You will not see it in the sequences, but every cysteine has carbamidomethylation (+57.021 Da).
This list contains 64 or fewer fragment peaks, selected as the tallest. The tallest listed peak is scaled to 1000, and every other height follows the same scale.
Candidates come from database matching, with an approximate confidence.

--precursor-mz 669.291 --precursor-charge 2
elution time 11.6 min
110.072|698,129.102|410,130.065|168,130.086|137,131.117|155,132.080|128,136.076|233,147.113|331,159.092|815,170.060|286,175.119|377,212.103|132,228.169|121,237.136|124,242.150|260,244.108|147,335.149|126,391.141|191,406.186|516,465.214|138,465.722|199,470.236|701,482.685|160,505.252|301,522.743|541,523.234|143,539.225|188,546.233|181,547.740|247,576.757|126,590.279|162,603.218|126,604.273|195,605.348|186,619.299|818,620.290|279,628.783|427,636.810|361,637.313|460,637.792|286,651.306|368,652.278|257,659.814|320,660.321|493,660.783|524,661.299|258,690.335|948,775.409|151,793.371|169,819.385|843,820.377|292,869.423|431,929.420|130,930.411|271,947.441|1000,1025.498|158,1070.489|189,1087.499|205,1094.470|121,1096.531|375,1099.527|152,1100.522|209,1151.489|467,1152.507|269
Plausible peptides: {"WGM[Oxidation]QEANVACR": 0.99}
Molecular formula: C54H84N18O18S2
Calculated monoisotopic mass: 1336.5652 Da
Intensity explained: 41%
Bonds covered: 10 of 10
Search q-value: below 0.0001
Neutral mass: 1336.567 Da
Order not fixed by the main ion series: none
Matched peaks:
* 175.119 = y1
* 335.149 = y2
* 406.186 = y3
* 505.252 = y4
* 619.299 = y5
* 690.335 = y6
* 819.385 = y7
* 947.441 = y8
* 1094.470 = y9
* 547.740 = y9++
* 1151.489 = y10
* 244.108 = b2
* 391.141 = b3
* 929.420 = y8-H2O
* 930.411 = y8-NH3
* 465.214 = y8-H2O++
* 539.225 = y9-NH3++
* 1087.499 = y10-CH4SO
* 660.783 = prec-NH3++
* 159.092 = W immonium

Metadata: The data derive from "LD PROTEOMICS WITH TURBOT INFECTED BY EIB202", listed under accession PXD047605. The sample originates from Scophthalmus maximus. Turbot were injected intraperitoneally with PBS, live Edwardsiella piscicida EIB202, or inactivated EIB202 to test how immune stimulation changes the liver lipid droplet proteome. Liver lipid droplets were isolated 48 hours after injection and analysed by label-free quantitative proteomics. Recorded for this sample: material: liver lipid droplets; time: 48 hours post-injection; treatment: PBS injection (control). Proteolysis was carried out with trypsin. Acquired on Q Exactive HF with HCD.